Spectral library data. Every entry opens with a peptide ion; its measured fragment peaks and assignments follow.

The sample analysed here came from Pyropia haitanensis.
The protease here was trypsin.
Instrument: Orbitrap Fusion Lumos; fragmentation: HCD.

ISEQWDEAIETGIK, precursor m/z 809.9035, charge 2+
136.076 21
147.113 15 y1
159.092 19 immonium W
178.204 50
178.244 100
191.690 14
201.122 20 b2
217.083 19 internal SE
258.112 21
312.157 25 b3-H2O
317.221 25 y3
418.263 40 y4
434.059 16
448.033 17
547.314 34 y5
660.398 20 y6
682.313 21
731.422 32 y7
746.357 20
786.382 20
860.461 41 y8
975.511 79 y9
1059.536 41
1060.067 44
1142.542 19
1161.580 72 y10
1163.553 32
1272.638 28
1438.719 20
1505.719 19 y13
1559.870 18
Probability: 99%